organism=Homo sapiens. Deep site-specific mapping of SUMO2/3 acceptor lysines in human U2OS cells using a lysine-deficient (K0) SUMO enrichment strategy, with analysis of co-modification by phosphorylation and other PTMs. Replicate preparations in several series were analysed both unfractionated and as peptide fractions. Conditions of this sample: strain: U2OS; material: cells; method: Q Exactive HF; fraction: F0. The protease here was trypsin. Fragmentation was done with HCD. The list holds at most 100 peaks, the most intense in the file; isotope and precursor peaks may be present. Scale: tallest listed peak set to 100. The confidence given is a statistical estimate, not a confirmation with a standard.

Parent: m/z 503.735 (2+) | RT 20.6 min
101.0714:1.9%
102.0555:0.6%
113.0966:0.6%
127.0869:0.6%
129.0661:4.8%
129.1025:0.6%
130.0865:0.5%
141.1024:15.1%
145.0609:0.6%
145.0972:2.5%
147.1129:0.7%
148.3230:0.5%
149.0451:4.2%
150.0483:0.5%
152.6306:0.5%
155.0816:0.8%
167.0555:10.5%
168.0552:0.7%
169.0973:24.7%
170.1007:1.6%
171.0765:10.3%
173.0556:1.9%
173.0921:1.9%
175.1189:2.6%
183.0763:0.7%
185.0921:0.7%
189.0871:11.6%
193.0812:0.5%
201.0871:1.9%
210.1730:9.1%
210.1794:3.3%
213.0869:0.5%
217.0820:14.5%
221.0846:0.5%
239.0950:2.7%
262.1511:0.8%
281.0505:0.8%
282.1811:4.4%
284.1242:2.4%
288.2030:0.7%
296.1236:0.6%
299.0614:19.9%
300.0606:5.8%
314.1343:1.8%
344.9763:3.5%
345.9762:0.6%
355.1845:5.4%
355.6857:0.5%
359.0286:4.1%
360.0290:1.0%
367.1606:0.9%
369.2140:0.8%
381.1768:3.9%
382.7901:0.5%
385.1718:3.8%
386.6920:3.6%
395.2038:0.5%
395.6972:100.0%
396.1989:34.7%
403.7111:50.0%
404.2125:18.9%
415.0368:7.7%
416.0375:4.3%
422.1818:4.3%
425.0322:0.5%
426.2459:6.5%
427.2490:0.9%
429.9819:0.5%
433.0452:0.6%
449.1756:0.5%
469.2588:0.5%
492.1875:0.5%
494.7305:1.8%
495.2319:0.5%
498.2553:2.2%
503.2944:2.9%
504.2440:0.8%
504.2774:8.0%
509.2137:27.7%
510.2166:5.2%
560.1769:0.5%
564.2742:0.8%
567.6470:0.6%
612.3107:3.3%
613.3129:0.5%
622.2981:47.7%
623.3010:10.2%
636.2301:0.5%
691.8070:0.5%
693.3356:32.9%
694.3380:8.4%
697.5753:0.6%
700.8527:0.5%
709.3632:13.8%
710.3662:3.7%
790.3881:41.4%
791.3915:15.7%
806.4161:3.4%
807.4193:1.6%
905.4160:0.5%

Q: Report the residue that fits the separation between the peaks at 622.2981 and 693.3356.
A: The step is 71.0375; alanine (A) has residue mass 71.0371 and matches it.

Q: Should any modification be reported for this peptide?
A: Yes, it is modified: carbamidomethylation on C7.

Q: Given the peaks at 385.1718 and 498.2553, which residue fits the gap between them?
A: The spacing of 113.0835 matches leucine or isoleucine (L/I), whose residue mass is 113.0841.

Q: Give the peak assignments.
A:
  175.1189 y(1) +R
  262.1511 y(2) +S
  422.1818 y(3) +C(+57.02)
  509.2137 y(4) +S
  622.2981 y(5) +L
  693.3356 y(6) +A
  790.3881 y(7) +P
  395.6972 y(7)++
  905.4160 y(8) +D
  217.0820 b(2) +TD
  314.1343 b(3) +P
  385.1718 b(4) +A
  498.2553 b(5) +L
  492.1875 y(4)-NH3
  386.6920 y(7)-H2O++
  296.1236 b(3)-H2O
  367.1606 b(4)-H2O
  189.0871 a(2)
  494.7305 prec-H2O++
  141.1024 PA-CO internal
  169.0973 PA internal
  185.0921 DP-CO internal
  213.0869 DP internal
  282.1811 PAL internal
  284.1242 DPA internal
  369.2140 PALS internal
  170.1007 PA internal iso1
  396.1989 y(7)++ iso1
  495.2319 prec-H2O++ iso1
  510.2166 y(4) iso1
  623.3010 y(5) iso1
  694.3380 y(6) iso1
  791.3915 y(7) iso1

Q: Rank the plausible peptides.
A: TDPALSC(+57.02)SR
Confidence: confident